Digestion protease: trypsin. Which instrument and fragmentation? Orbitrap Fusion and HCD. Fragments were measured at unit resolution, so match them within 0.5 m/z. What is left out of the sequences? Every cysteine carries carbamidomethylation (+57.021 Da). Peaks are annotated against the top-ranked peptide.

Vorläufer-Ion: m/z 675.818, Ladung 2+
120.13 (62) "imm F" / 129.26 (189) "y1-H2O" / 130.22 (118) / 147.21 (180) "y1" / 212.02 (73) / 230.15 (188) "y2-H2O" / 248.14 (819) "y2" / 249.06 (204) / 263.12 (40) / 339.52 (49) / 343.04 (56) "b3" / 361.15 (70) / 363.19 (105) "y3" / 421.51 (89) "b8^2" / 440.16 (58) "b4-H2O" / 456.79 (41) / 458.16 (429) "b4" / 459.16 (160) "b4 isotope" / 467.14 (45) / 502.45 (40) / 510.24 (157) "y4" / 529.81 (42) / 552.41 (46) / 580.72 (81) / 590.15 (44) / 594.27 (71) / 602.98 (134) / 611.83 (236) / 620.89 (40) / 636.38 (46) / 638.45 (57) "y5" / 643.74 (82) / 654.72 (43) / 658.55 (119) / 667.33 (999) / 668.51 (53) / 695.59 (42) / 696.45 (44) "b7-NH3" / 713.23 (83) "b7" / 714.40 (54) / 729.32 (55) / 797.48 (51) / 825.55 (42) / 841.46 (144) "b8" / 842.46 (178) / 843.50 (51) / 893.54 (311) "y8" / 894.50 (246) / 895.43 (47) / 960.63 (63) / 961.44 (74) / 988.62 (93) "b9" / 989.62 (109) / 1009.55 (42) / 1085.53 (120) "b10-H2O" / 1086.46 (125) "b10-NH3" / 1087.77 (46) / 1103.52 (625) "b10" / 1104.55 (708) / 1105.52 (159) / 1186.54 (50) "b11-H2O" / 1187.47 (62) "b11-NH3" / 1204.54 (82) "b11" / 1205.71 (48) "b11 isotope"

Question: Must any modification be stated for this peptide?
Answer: No modification to report.

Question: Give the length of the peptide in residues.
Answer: It has 12 residues.

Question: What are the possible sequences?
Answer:
#1 EGRDPSAQFDTK [99%]

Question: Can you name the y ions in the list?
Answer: y1, y2, y3, y4, y5 and y8.

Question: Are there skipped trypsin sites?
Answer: 1: after R3.

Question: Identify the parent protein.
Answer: Calcium-binding protein (BK022_23695, A0A1S1NVS5), residues 312 to 323 (other genes whose proteins hold it: 1).

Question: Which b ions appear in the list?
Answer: b3, b4, b7, b8, b9, b10 and b11.